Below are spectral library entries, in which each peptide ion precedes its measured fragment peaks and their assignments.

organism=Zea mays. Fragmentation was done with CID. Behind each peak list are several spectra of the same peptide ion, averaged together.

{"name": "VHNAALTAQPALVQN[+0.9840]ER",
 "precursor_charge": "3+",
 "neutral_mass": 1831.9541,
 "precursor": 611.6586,
 "mz_values": [380.702, 419.179, 445.235, 464.245, 464.739, 493.244, 547.238, 578.332, 606.325, 646.305, 663.349, 689.366, 707.373, 742.357, 750.410, 759.393, 778.412, 795.435, 830.427, 906.466, 927.480, 1057.531, 1074.570, 1126.571],
 "intensity_values": [10, 13, 6, 22, 19, 15, 31, 5, 41, 42, 2, 22, 23, 3, 3, 41, 30, 9, 30, 41, 100, 4, 6, 2],
 "label": ["b8-H2O(2+)", "y3", "", "y8(2+)", "y8(2+) 13C", "b5", "y4", "a6", "b6", "y5", "", "b7-H2O", "b7", "y6-NH3", "a8", "y6", "b8", "", "y7", "b9", "y8", "b11-NH3", "b11", "y10"]}
Estimated probability: 90%
Other contenders: VHNAALTAQPALVQ[+0.9840]NER, 10%

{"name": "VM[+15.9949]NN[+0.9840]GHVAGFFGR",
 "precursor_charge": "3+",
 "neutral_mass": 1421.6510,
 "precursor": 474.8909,
 "mz_values": [362.176, 379.201, 396.156, 424.151, 445.726, 469.197, 479.194, 507.183, 526.270, 531.749, 533.197, 536.744, 543.188, 571.184, 571.746, 578.260, 583.289, 588.770, 589.229, 606.250, 616.776, 630.288, 642.258, 654.281, 654.326, 662.288, 670.253, 753.392, 890.453, 947.473, 1062.498],
 "intensity_values": [7, 9, 6, 10, 7, 6, 4, 6, 8, 8, 5, 3, 8, 7, 7, 4, 50, 12, 4, 10, 6, 18, 9, 3, 100, 18, 13, 51, 9, 8, 7],
 "label": ["y3-NH3", "y3", "", "internal NN[+0.9840]GH", "y8(2+)", "b5-CH4SO", "", "", "y4", "y10(2+)", "b5", "", "", "", "", "", "y5", "y11(2+)", "", "b6-CH4SO", "", "y12-CH4SO(2+)", "a6", "", "y6", "y12(2+)", "b6", "y7", "y8", "y9", "y10"]}
Estimated probability: 98%

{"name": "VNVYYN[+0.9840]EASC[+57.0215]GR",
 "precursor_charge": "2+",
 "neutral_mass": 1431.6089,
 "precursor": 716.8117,
 "mz_values": [214.115, 313.181, 377.175, 392.165, 426.195, 431.221, 448.248, 459.216, 476.242, 479.195, 540.238, 550.232, 552.230, 560.219, 561.223, 594.281, 610.254, 610.754, 611.310, 612.312, 622.282, 639.305, 667.774, 679.274, 708.298, 708.796, 776.294, 793.314, 794.308, 866.365, 883.384, 939.361, 940.355, 941.352, 956.374, 957.370, 1103.415, 1119.438, 1120.431, 1121.433, 1219.499, 1220.501, 1334.552, 1345.515],
 "intensity_values": [25, 38, 9, 6, 4, 14, 10, 7, 17, 20, 7, 26, 16, 3, 9, 4, 8, 9, 5, 6, 5, 11, 7, 28, 11, 14, 5, 28, 78, 4, 6, 5, 6, 7, 27, 100, 5, 13, 71, 79, 19, 25, 5, 6],
 "label": ["b2", "b3", "internal NVY", "y3", "internal VYY", "", "a4", "b4-NH3", "b4", "y4", "internal NVYY", "y5", "", "", "", "", "y10(2+)", "y10(2+) 13C", "a5", "", "b5-NH3", "b5", "", "y6", "parent-NH3(2+)", "parent-NH3(2+) 13C", "y7-H2O", "", "y7", "b7-NH3", "b7", "y8-H2O", "y8-NH3", "y8-NH3 13C", "", "y8", "y9-NH3", "", "y9", "y9 13C", "y10", "y10 13C", "", ""]}
Estimated probability: 99%